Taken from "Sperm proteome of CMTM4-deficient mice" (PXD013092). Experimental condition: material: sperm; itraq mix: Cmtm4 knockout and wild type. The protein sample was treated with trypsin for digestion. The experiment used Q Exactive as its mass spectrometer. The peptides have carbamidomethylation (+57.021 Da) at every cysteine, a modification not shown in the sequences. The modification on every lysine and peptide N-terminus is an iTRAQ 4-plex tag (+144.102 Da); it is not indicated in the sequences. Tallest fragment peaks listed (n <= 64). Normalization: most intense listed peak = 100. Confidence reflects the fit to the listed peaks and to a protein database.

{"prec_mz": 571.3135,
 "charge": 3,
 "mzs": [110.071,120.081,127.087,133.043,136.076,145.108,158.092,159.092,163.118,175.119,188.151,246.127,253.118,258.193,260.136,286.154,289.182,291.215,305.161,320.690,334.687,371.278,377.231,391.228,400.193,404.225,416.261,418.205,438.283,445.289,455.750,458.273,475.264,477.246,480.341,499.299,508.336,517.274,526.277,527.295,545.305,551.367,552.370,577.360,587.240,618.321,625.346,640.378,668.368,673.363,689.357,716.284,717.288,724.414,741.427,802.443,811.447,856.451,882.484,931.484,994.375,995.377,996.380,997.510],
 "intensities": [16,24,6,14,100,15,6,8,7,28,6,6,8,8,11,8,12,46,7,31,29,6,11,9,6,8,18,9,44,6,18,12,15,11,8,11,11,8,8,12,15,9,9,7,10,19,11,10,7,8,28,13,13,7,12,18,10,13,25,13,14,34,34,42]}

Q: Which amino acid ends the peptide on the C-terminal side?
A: Arginine, symbol R.

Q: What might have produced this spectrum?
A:
- ILHCLELASDIQR	firm, 99%

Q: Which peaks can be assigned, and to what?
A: immonium H at 110.07, immonium C(cam) at 133.04, intact tag at 145.11, y1-NH3+ at 158.09, y1+ at 175.12, b1+ at 258.19, y2-NH3+ at 286.15, b4++ at 334.69, b2+ at 371.28, b5++ at 391.23, y3+ at 416.26, b6++ at 455.75, a3+ at 480.34, b3+ at 508.34, y5+ at 618.32, b4+ at 668.37, y6+ at 689.36, y7+ at 802.44, y8+ at 931.48

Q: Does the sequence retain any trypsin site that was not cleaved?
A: Count: 0.